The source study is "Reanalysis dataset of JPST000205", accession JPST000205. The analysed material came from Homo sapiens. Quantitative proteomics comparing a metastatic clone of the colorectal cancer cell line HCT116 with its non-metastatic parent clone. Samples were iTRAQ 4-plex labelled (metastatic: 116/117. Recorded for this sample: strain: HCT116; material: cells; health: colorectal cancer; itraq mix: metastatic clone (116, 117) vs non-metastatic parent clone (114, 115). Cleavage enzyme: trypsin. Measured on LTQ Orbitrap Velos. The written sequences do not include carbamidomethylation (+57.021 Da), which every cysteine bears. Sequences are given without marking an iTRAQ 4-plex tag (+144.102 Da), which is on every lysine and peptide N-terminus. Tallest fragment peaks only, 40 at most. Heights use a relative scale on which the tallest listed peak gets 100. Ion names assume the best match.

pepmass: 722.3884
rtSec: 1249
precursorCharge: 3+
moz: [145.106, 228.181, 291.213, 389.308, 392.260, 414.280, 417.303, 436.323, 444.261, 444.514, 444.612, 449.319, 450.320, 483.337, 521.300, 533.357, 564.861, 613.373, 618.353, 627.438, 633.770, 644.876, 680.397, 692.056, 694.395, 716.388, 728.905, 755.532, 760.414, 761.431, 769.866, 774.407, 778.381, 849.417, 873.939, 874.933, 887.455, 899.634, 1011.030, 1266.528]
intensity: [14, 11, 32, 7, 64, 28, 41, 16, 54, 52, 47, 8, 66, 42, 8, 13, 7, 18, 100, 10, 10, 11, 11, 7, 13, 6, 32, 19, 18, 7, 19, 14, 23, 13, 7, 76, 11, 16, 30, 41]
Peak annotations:
mz,ion
145.106,whole tag
291.213,y1
389.308,a1
392.260,y2
417.303,b1
450.320,b4^2
483.337,int PLK
521.300,y3
618.353,y4
627.438,b3
633.770,y9^2
694.395,b8^2
716.388,p-H2O^3
769.866,y10^2
774.407,b9^2
778.381,y5
849.417,y6
874.933,y12^2
887.455,b11^2
899.634,b4
1266.528,y9
Candidates:
#1 KPLKPCCACPETK [90%]
Modified residues: only the fixed ones; Molecular formula: C82[13C]12H161N23[15N]4O24S3; Monoisotopic mass: 2164.1654 Da; Share of listed intensity explained: 61%; Bond coverage: 9 of 12; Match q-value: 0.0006; Source protein: Cytochrome c oxidase copper chaperone (COX17, Q14061); Protein positions: 18-30; Species: Homo sapiens; Stretches of unproven order: P2-L3, P5-C7